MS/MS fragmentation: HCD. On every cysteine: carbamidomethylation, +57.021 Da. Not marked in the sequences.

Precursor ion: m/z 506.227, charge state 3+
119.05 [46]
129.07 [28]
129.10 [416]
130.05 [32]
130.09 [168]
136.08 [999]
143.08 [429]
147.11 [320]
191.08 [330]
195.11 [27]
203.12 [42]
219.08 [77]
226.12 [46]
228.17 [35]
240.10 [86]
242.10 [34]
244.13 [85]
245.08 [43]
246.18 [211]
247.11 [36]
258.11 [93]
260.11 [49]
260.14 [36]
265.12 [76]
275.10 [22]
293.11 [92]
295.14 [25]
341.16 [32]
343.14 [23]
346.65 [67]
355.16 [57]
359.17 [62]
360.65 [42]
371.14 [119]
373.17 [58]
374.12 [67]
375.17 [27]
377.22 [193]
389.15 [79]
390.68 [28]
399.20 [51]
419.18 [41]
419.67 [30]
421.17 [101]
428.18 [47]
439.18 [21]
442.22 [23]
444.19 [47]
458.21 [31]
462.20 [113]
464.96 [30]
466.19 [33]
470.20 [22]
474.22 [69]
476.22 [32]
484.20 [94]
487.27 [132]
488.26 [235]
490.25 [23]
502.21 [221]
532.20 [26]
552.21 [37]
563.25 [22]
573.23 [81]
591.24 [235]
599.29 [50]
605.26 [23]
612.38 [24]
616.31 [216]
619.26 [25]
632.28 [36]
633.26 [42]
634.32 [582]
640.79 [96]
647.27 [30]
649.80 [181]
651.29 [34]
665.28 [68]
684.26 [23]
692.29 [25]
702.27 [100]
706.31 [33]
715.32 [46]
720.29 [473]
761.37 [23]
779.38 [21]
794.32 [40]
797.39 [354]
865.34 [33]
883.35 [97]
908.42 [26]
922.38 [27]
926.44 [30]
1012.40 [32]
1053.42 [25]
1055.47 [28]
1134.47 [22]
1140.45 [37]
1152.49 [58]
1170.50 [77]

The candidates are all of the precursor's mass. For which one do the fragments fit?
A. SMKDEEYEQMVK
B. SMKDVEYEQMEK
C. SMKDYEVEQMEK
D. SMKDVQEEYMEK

Candidate A: SMKDEEYEQMVK. Tally of matched b and y ions: 18 for A, 7 for B, 7 for C and 8 for D.

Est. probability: 99%
Explained peaks: 147.11: y1+, 246.18: y2+, 377.22: y3+, 634.32: y5+, 797.39: y6+, 399.20: y6++, 1055.47: y8+, 1170.50: y9+, 649.80: y10++, 715.32: y11++, 219.08: b2+, 462.20: b4+, 591.24: b5+, 720.29: b6+, 360.65: b6++, 883.35: b7+, 1012.40: b8+, 1140.45: b9+, 129.10: y1-H2O+, 130.09: y1-NH3+, 228.17: y2-H2O+, 487.27: y4-H2O+, 488.26: y4-NH3+, 616.31: y5-H2O+, 779.38: y6-H2O+, 390.68: y6-NH3++, 908.42: y7-H2O+, 1152.49: y9-H2O+, 640.79: y10-H2O++, 706.31: y11-H2O++, 444.19: b4-H2O+, 573.23: b5-H2O+, 702.27: b6-H2O+, 865.34: b7-H2O+, 191.08: a2+, 563.25: a5+, 692.29: a6+, 240.10: internal EQ-H2O, 244.13: internal KD, 245.08: internal DE, 258.11: internal EQ, 260.11: internal QM, 260.14: internal MK, 265.12: internal EY-CO, 275.10: internal EY-H2O, 293.11: internal EY, 355.16: internal KDE-H2O, 359.17: internal QMV, 371.14: internal EQM-H2O, 373.17: internal KDE, 374.12: internal DEE, 375.17: internal MKD, 389.15: internal EQM, 421.17: internal YEQ, 502.21: internal KDEE, 552.21: internal YEQM, 136.08: imm. Y